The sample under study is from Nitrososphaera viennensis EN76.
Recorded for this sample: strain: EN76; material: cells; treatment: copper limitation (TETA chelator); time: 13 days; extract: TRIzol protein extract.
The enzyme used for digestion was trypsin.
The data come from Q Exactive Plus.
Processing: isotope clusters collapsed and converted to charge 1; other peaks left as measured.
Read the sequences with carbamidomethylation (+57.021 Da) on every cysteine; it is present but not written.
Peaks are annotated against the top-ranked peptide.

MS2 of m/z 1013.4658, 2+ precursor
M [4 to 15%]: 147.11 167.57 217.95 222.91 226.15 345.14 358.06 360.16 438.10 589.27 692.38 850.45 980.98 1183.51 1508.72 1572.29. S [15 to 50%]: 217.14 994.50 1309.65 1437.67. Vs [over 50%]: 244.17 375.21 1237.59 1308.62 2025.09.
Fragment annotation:
m/z 147.11: y1
m/z 244.17: y2
m/z 375.21: y3
m/z 692.38: y6
m/z 850.45: y8
m/z 994.50: y10
m/z 1237.59: y13
m/z 1308.62: y14
m/z 1437.67: y15
m/z 1508.72: y16
m/z 360.16: b3
m/z 589.27: b6
m/z 226.15: y2-18
m/z 217.14: a2
m/z 345.14: internal DTGA
Match: MLDTGAEAGGEGSSAGFIMPK
Match probability: 99%
Mods: none
Molecular formula: C85H136N22O31S2
Precursor mass error: -0.6 ppm
Share of listed intensity explained: 75%
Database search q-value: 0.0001
Protein's organism: Nitrososphaera viennensis
Measured neutral mass: 2024.917 Da
Stretches of unproven order: M1-D3, T4-G5, G9-E11, G12-S13, S14-A15, G16-I18